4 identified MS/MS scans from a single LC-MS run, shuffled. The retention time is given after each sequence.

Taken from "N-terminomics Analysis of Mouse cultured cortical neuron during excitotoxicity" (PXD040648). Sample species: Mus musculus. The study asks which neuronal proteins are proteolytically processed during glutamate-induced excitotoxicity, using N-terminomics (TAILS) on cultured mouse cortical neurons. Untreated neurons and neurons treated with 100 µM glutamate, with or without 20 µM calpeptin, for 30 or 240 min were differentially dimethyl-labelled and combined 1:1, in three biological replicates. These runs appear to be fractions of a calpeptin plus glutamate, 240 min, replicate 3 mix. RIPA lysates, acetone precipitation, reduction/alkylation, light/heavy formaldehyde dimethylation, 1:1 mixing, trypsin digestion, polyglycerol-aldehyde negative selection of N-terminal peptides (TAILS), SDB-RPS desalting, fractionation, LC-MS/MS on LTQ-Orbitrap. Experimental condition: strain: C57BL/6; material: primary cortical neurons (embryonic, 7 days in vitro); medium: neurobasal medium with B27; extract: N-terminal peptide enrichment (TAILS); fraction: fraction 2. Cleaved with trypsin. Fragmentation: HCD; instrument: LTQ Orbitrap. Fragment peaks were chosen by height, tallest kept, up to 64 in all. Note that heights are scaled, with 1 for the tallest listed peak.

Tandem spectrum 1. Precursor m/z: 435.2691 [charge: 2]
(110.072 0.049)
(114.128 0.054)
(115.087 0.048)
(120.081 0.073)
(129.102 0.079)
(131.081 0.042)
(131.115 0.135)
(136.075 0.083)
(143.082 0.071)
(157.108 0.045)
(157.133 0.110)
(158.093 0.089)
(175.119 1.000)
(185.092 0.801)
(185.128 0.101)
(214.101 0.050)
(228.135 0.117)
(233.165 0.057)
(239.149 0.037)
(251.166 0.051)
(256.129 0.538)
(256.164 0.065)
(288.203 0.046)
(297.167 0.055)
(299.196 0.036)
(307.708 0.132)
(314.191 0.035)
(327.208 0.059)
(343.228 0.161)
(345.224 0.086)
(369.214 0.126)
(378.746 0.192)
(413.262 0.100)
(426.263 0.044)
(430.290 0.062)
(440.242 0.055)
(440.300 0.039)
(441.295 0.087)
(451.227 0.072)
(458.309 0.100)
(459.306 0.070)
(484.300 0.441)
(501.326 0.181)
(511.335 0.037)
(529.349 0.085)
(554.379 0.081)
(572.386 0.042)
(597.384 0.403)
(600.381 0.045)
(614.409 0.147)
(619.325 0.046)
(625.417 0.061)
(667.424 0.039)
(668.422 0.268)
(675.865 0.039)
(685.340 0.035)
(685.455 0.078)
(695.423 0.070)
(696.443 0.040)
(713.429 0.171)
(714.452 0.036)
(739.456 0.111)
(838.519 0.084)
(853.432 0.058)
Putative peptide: [Acetyl]-AAALAVRR [99%]
Ion assignments: internal AA-28 at 115.09 | internal AA at 143.08 | y1-18 at 157.11 | internal AL-28 at 157.13 | y1-17 at 158.09 | y1 at 175.12 | b2 at 185.09 | internal AL at 185.13 | a3 at 228.14 | y4^2+ at 251.17 | b3 at 256.13 | internal AAL at 256.16 | y5-17^2+ at 299.20 | y5^2+ at 307.71 | y2-17 at 314.19 | y6^2+ at 343.23 | b4 at 369.21 | y7^2+ at 378.75 | y3-17 at 413.26 | precursor-18^2+ at 426.26 | y3 at 430.29 | internal LAVR at 440.30 | y4-17 at 484.30 | y4 at 501.33 | y5-17 at 597.38 | y5 at 614.41 | a7 at 667.42 | y6-17 at 668.42 | b7 at 695.42 | y7-17 at 739.46
RT: 47.1 min

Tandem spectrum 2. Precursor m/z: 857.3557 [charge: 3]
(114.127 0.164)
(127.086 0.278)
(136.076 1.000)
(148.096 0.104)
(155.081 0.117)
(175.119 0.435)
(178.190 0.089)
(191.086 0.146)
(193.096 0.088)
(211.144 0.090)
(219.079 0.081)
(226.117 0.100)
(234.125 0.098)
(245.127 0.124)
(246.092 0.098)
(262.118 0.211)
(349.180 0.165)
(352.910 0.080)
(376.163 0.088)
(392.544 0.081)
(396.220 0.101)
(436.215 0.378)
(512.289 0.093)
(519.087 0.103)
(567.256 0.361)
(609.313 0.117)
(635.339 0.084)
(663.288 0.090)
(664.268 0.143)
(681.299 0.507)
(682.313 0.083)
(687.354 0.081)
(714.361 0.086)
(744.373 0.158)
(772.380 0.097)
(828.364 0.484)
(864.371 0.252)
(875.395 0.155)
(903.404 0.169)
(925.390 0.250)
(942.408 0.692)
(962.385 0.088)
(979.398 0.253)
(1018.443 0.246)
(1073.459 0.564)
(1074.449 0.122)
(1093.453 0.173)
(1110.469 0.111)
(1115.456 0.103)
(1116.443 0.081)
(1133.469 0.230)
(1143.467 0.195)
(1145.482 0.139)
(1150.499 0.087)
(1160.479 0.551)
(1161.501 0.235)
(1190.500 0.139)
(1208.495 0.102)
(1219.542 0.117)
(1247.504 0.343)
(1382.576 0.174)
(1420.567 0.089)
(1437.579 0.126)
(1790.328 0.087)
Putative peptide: GPPSRGGYMDDGGYSMNFNMSSSR [99%]
Ion assignments: a2 at 127.09 | Y immonium at 136.08 | b2 at 155.08 | y1 at 175.12 | internal SM-28 at 191.09 | internal SM at 219.08 | b3-18 at 234.13 | y2-17 at 245.13 | internal MN at 246.09 | internal NF at 262.12 | y3 at 349.18 | internal NFN at 376.16 | y4 at 436.22 | y5 at 567.26 | b7 at 609.31 | y6-18 at 663.29 | y6-17 at 664.27 | y6 at 681.30 | b8 at 772.38 | y7 at 828.36 | b9 at 903.40 | y8-17 at 925.39 | y8 at 942.41 | b10 at 1018.44 | y9 at 1073.46 | b11-18 at 1115.46 | y20^2+ at 1116.44 | b11 at 1133.47 | y10-17 at 1143.47 | y10 at 1160.48 | b12 at 1190.50 | y22^2+ at 1208.50 | b13 at 1247.50 | y13-17 at 1420.57 | y13 at 1437.58
RT: 72.8 min

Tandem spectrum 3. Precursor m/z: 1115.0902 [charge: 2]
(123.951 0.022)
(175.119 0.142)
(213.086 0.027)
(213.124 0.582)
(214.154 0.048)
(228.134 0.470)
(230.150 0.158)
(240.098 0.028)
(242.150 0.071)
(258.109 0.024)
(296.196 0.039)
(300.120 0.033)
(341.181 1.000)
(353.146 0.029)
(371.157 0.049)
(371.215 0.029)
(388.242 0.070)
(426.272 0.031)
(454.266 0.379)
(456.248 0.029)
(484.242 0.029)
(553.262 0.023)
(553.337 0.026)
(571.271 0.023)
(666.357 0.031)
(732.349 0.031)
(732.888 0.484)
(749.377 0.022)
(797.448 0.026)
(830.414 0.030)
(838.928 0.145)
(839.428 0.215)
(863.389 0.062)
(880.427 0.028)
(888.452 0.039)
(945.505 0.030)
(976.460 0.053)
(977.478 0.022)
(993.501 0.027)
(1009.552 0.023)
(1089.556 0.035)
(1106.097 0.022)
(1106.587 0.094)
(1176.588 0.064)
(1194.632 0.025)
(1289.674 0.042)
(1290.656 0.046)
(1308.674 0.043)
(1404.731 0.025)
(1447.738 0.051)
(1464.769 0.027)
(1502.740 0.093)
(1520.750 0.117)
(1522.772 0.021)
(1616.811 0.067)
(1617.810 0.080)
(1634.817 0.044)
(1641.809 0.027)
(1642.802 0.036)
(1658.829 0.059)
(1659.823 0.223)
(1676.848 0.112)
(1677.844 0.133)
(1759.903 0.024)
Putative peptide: [Acetyl]-AVQLVPDSALSLLMMTEGRR [99%]
Ion assignments: y1 at 175.12 | internal PD at 213.09 | b2 at 213.12 | internal QL-28 at 214.15 | internal VQ at 228.13 | internal QL at 242.15 | internal PDS at 300.12 | b3 at 341.18 | internal PDSA at 371.16 | y3-17 at 371.22 | y3 at 388.24 | a4 at 426.27 | b4 at 454.27 | internal PDSAL at 484.24 | b5 at 553.34 | internal PDSALS at 571.27 | y6-17 at 732.35 | y13^2+ at 732.89 | y6 at 749.38 | y15-17^2+ at 830.41 | y15^2+ at 838.93 | y15^2+ 13C at 839.43 | y7-17 at 863.39 | y8 at 993.50 | y9-17 at 1089.56 | y9 at 1106.59 | y10-17 at 1176.59 | y11-17 at 1289.67 | y13-17 at 1447.74 | y13 at 1464.77 | y15-18 at 1658.83 | y15-17 at 1659.82 | y15 at 1676.85 | y15 13C at 1677.84
RT: 112.0 min

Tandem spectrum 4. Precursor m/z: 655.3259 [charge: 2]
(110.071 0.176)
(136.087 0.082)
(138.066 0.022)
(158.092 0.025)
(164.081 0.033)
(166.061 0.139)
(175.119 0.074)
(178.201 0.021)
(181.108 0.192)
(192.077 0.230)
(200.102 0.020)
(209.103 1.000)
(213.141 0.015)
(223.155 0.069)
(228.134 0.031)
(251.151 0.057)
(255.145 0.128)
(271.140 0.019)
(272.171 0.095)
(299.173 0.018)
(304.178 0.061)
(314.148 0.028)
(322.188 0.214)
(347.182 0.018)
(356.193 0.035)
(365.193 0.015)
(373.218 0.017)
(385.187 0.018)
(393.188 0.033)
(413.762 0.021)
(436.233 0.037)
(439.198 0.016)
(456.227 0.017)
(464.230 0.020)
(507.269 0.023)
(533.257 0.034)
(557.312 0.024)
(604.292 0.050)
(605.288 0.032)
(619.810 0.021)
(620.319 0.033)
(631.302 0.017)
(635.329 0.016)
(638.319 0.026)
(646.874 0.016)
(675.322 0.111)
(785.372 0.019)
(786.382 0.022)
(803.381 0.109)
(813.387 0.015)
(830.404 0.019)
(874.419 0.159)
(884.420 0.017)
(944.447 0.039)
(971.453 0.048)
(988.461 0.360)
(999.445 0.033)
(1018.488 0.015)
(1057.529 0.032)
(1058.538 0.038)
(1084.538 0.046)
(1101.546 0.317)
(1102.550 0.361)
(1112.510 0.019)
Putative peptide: AHLNAQAAC[Carbamidomethyl]TPR [99%]
Ion assignments: H immonium at 110.07 | y1-17 at 158.09 | y1 at 175.12 | a2 at 181.11 | internal AQ at 200.10 | b2 at 209.10 | internal HL-28 at 223.16 | internal LN at 228.13 | internal HL at 251.15 | y2-17 at 255.15 | internal AQA at 271.14 | y2 at 272.17 | internal LNA at 299.17 | b3-18 at 304.18 | internal NAQ at 314.15 | b3 at 322.19 | y3-17 at 356.19 | internal HLN at 365.19 | y3 at 373.22 | y7-18^2+ at 393.19 | b4 at 436.23 | b5 at 507.27 | y4 at 533.26 | y5 at 604.29 | y11^2+ at 619.81 | b6 at 635.33 | y6 at 675.32 | y7-18 at 785.37 | y7 at 803.38 | y8 at 874.42 | y9 at 988.46 | y10 at 1101.55 | y10 13C at 1102.55
RT: 27.5 min